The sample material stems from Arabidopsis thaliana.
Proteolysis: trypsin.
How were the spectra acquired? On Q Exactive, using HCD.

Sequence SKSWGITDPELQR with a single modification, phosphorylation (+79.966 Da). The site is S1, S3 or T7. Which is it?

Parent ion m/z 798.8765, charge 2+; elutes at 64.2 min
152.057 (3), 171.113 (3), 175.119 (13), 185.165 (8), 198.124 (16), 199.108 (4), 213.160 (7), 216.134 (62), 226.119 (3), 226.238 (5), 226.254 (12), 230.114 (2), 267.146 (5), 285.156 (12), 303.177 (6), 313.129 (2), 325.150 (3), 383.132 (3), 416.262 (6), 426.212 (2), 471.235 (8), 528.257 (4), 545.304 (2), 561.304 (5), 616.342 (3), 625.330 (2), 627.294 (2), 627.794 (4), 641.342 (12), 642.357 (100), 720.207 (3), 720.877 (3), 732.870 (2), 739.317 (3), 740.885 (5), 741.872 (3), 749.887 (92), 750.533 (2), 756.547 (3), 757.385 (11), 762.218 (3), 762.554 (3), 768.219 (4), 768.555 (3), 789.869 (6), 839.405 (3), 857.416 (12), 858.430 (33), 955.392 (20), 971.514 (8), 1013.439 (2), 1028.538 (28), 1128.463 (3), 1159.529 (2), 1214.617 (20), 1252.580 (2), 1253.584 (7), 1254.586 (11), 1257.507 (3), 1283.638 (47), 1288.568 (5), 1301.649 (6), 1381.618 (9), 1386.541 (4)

The modification is assigned to S3: SKS[+79.9663]WGITDPELQR. Take b2 at 216.134 and y11 at 1381.618: this evidence fits S3 and not S1. Evidence: y7 at 858.430, y9 at 1028.538 and y10 at 1214.617. Fits S3. Does not fit T7.

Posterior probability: 98%
Peak identities: 171.11 int. GI, 175.12 y1, 198.12 b2-H2O, 199.11 b2-NH3, 216.13 b2, 285.16 b3-H3PO4, 303.18 y2, 383.13 b3, 416.26 y3, 471.24 b4-H3PO4, 528.26 b5-H3PO4, 545.30 y4, 625.33 y5-NH3, 641.34 b6-H3PO4, 642.36 y5, 739.32 b6, 749.89 precursor-H3PO4++, 757.39 y6, 789.87 precursor-H2O++, 857.42 b8-H3PO4, 858.43 y7, 955.39 b8, 971.51 y8, 1028.54 y9, 1214.62 y10, 1283.64 y11-H3PO4, 1381.62 y11